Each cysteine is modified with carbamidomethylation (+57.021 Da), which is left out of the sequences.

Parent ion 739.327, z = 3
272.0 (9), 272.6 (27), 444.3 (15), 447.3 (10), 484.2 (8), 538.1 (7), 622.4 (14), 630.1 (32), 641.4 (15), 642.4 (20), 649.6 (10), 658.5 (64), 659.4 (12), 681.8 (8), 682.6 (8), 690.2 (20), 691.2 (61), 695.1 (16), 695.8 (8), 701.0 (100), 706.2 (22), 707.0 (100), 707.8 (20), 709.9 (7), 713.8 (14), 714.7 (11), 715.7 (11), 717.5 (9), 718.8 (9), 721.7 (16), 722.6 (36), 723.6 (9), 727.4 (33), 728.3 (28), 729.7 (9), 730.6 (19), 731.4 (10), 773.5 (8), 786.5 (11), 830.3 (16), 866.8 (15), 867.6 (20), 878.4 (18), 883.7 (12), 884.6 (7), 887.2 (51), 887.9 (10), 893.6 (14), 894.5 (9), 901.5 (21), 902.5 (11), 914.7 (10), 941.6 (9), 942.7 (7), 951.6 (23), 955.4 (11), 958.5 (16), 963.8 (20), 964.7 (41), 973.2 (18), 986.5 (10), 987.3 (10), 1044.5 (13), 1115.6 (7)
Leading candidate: SNLEGGSQQGPST(ph)PPNTPDPR
Reliability: leaning, 75%
Other candidates: SNLEGGSQQGPS(ph)TPPNTPDPR (doubtful, 20%); SNLEGGSQQGPSTPPNT(ph)PDPR (doubtful, 5%)
These differ only in where the modification sits.
Protein's organism: Mus musculus
Fragment matches (first sequence): p-H3PO4³⁺ (707.0) | y12²⁺ (658.5) | y17²⁺ (887.2) | y13²⁺ (722.6) | y11²⁺ (630.1) | y18²⁺ (951.6) | b9 (901.5) | b19²⁺ (973.2) | y15²⁺ (830.3) | b10 (958.5) | b4 (444.3) | b17²⁺ or b18-H3PO4²⁺ (866.8) | y8 (893.6) | b9+i (902.5) | y14²⁺ (786.5) | y8²⁺ (447.3) | y8+i (894.5) | b8 (773.5) | y4 (484.2) | y9²⁺ (538.1)

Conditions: Source organism: Mus musculus. Conditions of this sample: material: heart; extract: phosphopeptide enrichment (Fe-IMAC); method: LTQ Orbitrap Velos, CID ion trap MS/MS. Digestion: trypsin. Fragmentation was carried out by CID. Expect fragment mass errors of up to 0.5 m/z.